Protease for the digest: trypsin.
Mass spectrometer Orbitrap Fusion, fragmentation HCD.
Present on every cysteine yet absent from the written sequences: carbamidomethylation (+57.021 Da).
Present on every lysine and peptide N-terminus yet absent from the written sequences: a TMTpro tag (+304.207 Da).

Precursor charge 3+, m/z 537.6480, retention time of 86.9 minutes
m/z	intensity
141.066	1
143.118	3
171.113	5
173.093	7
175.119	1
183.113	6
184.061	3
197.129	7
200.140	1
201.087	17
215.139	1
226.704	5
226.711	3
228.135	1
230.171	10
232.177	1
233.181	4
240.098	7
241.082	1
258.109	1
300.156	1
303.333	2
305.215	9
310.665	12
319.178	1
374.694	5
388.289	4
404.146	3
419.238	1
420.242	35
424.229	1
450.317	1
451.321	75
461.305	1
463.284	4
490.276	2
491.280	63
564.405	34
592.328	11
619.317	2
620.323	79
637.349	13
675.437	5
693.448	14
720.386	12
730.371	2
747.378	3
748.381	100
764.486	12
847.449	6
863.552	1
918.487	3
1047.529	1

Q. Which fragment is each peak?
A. 143.12 -> internal VA-CO; 171.11 -> internal VA; 173.09 -> internal AE-CO; 200.14 -> internal QV-CO; 201.09 -> internal AE; 228.14 -> internal QV; 240.10 -> internal EQ-H2O; 258.11 -> internal EQ; 300.16 -> internal VAE; 305.22 -> cleaved tag; 420.24 -> b1; 451.32 -> y1; 463.28 -> a2; 491.28 -> b2; 564.41 -> y2; 592.33 -> a3; 620.32 -> b3; 675.44 -> y3-H2O; 693.45 -> y3; 720.39 -> a4; 730.37 -> b4-H2O; 748.38 -> b4; 764.49 -> y4; 847.45 -> b5; 863.55 -> y5; 918.49 -> b6; 1047.53 -> b7

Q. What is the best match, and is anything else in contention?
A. DAEQVAELK - 99%

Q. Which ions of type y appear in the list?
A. y1, y2, y3, y4 and y5.